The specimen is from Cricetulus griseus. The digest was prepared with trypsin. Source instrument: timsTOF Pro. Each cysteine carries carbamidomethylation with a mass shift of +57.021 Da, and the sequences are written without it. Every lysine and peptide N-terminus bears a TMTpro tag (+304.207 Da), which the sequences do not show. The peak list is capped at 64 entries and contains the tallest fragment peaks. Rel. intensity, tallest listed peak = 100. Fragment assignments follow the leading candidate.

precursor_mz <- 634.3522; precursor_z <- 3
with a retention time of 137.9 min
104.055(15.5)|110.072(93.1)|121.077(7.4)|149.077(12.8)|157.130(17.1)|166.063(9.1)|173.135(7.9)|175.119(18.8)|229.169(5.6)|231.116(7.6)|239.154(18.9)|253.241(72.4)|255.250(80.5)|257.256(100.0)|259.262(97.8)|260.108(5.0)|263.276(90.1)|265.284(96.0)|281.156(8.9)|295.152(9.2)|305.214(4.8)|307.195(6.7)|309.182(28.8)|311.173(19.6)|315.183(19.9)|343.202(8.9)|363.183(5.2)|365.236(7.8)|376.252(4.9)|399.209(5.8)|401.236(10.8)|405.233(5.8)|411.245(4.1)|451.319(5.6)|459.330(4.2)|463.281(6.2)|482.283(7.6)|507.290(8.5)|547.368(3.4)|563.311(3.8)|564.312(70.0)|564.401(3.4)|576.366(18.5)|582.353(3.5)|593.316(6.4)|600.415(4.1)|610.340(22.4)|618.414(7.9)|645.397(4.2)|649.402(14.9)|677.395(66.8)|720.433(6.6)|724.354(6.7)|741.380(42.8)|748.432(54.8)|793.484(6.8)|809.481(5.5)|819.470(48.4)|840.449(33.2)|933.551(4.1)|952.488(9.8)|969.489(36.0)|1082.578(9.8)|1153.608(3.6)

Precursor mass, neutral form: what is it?
1900.035 Da, which is the difference m/z − 1.00728 multiplied by 3.

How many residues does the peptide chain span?
Its length is 15 residues.

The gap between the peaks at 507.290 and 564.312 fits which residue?
The residue mass of glycine (G) is 57.021, which matches the gap of 57.022.

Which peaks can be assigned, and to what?
175.119 [y1] | 411.245 [y3] | 482.283 [y4] | 610.340 [y5] | 741.380 [y6] | 840.449 [y7] | 969.489 [y8] | 1082.578 [y9] | 1153.608 [y10] | 376.252 [b1] | 507.290 [b2] | 564.312 [b3] | 677.395 [b4] | 748.432 [b5] | 819.470 [b6] | 295.152 [y2-NH3] | 593.316 [y5-NH3] | 724.354 [y6-NH3] | 649.402 [a4] | 720.433 [a5] | 110.072 [immonium H] | 305.214 [whole tag]

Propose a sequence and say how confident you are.
AMGLAALEVMQAVHR (firm, 99%)